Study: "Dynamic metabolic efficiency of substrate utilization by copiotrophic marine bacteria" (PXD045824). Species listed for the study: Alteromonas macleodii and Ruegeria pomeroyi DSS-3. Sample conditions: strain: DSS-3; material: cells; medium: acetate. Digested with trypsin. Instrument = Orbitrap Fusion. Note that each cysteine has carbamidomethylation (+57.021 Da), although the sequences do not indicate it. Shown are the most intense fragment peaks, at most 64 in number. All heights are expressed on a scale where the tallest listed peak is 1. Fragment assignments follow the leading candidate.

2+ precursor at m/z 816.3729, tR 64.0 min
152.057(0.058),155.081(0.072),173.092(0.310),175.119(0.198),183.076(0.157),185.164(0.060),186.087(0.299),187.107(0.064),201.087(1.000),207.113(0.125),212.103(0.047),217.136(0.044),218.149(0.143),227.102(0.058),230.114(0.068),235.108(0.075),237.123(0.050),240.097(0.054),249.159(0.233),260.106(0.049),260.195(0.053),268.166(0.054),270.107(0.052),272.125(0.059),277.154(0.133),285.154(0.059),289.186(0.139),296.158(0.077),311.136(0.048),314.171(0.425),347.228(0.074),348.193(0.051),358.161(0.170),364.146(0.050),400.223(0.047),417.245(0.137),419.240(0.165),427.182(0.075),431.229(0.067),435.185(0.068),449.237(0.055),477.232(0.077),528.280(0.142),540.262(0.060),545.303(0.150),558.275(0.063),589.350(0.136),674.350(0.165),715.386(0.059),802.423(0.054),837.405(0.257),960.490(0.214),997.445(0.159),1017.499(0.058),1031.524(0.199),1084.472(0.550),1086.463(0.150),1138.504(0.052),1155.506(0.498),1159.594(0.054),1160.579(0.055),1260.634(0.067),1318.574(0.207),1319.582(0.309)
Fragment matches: 218.15: y2 +AK, 289.19: y3 +A, 417.25: y4 +Q, 545.30: y5 +Q, 674.35: y6 +E, 837.41: y7 +Y, 997.45: y8 +C, 1084.47: y9 +S, 1155.51: y10 +A, 1318.57: y11 +Y, 201.09: b2 +EA, 314.17: b3 +L, 477.23: b4 +Y, 400.22: y4-NH3, 528.28: y5-NH3, 183.08: b2-H2O, 296.16: b3-H2O, 173.09: a2, 449.24: a4, 207.11: int YA-CO, 235.11: int YA, 249.16: int LY-CO, 277.15: int LY, 348.19: int ALY, 1319.58: y11 M+1
Putative peptide: EALYASCYEQQAAK
Confidence: 0.99
Close rivals: none found
Modified residues: only the fixed ones
Molecular formula: C70H106N18O25S
Bonds covered: 11 of 13
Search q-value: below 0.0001
Source protein: Transcriptional regulator, TetR family (SPO3388, Q5LN24)
Neutral mass: 1630.731 Da